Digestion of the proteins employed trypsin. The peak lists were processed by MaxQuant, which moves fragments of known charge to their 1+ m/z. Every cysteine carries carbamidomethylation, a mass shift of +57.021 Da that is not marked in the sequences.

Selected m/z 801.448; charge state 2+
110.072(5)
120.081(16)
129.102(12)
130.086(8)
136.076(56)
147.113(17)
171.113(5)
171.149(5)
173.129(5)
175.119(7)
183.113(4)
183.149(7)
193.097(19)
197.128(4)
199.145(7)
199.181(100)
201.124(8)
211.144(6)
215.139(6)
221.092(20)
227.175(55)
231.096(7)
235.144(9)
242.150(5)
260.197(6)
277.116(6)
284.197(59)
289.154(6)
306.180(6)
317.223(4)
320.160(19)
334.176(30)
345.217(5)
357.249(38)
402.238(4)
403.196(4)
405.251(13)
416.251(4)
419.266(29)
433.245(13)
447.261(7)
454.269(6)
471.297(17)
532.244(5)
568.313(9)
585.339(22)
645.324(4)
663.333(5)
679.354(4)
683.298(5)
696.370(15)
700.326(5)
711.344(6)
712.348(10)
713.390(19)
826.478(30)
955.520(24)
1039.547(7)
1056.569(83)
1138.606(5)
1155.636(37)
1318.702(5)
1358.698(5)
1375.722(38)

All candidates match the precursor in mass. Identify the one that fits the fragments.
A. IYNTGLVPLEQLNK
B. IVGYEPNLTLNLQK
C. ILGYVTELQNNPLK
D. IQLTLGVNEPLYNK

C, i.e. ILGYVTELQNNPLK. Matching the b and y ions to the spectrum gives 1 for A, 3 for B, 15 for C and 2 for D.

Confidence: very high, 99%
Peak annotations:
129.10: y1-H2O
130.09: y1-NH3
136.08: imm. Y
147.11: y1
171.11: int LG
173.13: int VT-CO
183.11: int VT-H2O
183.15: int PL-CO
193.10: int GY-CO
199.18: a2
201.12: int VT
211.14: int PL
221.09: int GY
227.18: b2
231.10: int TE
242.15: int LQ
260.20: y2
284.20: b3
320.16: int GYV
334.18: int LGY
357.25: y3
419.27: a4
433.25: int LGYV
447.26: b4
454.27: y4-NH3
471.30: y4
568.31: y5-NH3
585.34: y5
679.35: y12-H2O(2+)
696.37: y6-NH3
713.39: y6
826.48: y7
955.52: y8
1039.55: y9-NH3
1056.57: y9
1138.61: y10-NH3
1155.64: y10
1318.70: y11
1358.70: y12-NH3
1375.72: y12